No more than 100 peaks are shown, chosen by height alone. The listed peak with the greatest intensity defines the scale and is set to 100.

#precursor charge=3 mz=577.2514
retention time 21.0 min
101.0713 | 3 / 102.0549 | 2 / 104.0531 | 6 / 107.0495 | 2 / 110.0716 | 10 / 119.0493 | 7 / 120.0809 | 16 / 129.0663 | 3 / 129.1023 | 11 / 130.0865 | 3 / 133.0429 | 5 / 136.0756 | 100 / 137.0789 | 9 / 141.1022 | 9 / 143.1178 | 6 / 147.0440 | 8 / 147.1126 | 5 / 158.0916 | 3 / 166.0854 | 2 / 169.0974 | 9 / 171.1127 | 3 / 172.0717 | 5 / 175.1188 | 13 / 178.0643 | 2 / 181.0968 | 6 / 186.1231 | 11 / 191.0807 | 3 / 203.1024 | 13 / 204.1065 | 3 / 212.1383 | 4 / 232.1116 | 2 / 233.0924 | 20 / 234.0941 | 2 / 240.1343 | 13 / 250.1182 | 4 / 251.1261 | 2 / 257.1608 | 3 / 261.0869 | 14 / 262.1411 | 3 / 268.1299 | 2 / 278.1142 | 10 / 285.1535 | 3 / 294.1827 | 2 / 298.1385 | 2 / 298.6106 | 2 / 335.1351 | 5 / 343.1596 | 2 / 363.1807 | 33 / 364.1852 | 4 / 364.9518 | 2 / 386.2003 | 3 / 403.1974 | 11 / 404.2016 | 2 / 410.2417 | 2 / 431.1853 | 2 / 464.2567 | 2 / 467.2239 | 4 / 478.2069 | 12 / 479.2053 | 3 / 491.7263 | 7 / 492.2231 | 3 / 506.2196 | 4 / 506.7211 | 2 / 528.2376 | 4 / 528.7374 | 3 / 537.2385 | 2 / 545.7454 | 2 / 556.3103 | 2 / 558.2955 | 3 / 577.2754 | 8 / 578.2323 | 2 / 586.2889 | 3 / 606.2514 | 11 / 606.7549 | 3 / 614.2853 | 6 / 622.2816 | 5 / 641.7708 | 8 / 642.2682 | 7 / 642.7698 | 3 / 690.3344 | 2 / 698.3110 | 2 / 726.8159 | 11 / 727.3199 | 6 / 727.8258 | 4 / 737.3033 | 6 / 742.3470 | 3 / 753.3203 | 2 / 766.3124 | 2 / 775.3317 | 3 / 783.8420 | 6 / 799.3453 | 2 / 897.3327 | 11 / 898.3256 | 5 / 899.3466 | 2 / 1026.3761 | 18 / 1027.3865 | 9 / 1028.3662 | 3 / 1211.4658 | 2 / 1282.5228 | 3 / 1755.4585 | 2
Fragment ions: 175.12 is y1, 363.18 is y3, 478.21 is y4, 737.30 is y6, 897.33 is y7, 1026.38 is y8, 606.25 is y9^2+, 1282.52 is y10, 641.77 is y10^2+, 698.31 is y11^2+, 726.82 is y12^2+, 783.84 is y13^2+, 278.11 is b2, 335.14 is b3, 158.09 is y1-NH3, 775.33 is y13-NH3^2+, 261.09 is b2-NH3, 431.19 is b4-NH3, 250.12 is a2, 143.12 is GL-CO internal, 171.11 is GL internal, 172.07 is NG internal, 257.16 is AK[+57.0215] internal, 285.15 is NGL internal, 386.20 is AK[+57.0215]E internal, 102.05 is imm E, 104.05 is imm M, 133.04 is imm C(cam), 136.08 is imm Y, 137.08 is imm Y iso1, 364.19 is y3 iso1, 606.75 is y9^2+ iso1, 642.27 is y10^2+ iso1, 642.77 is y10^2+ iso2, 727.32 is y12^2+ iso1, 727.83 is y12^2+ iso2, 1027.39 is y8 iso1
Match: YNGLAK[+57.0215]EC[+57.0215]C[+57.0215]VDGMR
Reliability: 90%
Modified residues: carbamidomethylation on K6, carbamidomethylation on C8 and carbamidomethylation on C9 | Theoretical neutral mass: 1728.7382 Da | Bond coverage: 11 of 13 | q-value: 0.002 | Measured neutral mass: 1728.732 Da | Order not shown by the fragments: C9-V10, G12-M13

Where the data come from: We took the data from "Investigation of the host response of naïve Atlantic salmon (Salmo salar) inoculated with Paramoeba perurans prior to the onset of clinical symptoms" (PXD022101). Sample species: Salmo salar. Conditions of this sample: material: blood serum. Protein digestion was performed with trypsin. The instrument was Q Exactive, and the fragmentation method was HCD.